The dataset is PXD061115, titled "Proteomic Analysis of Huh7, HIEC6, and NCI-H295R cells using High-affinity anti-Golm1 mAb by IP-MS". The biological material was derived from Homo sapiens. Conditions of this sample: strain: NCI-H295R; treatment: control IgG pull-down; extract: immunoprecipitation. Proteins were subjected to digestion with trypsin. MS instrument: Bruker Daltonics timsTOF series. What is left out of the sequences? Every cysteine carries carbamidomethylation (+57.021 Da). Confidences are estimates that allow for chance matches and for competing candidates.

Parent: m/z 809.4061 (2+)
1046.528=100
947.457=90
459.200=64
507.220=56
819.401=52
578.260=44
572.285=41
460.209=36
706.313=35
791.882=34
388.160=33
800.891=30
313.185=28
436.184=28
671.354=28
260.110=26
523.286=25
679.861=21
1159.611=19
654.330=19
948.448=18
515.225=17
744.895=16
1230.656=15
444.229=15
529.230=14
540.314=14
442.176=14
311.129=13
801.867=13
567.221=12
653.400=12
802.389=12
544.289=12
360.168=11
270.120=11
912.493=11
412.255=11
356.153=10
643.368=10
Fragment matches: 260.11 [b2] | 313.19 [internal QAL] | 360.17 [a3] | 388.16 [b3] | 412.26 [internal QALV] | 436.18 [y3] | 442.18 [b4-17] | 459.20 [b4] | 507.22 [y4] | 544.29 [a5] | 572.29 [b5] | 578.26 [y5] | 654.33 [b6-17] | 671.35 [b6] | 679.86 [y12^2+] | 706.31 [y6] | 800.89 [parent-17^2+] | 819.40 [y7] | 912.49 [b8] | 947.46 [y8] | 1046.53 [y9] | 1159.61 [y10] | 1230.66 [y11]
Proposed sequence: MQQALVQLQAACEK [firm, 99%]
Chemical formula: C67H116N20O22S2; Calculated mass: 1616.8014 Da; Mass error: -2.3 ppm; Explained intensity: 74%; Protein match: Angiomotin (AMOT, Q4VCS5); Taxon: Homo sapiens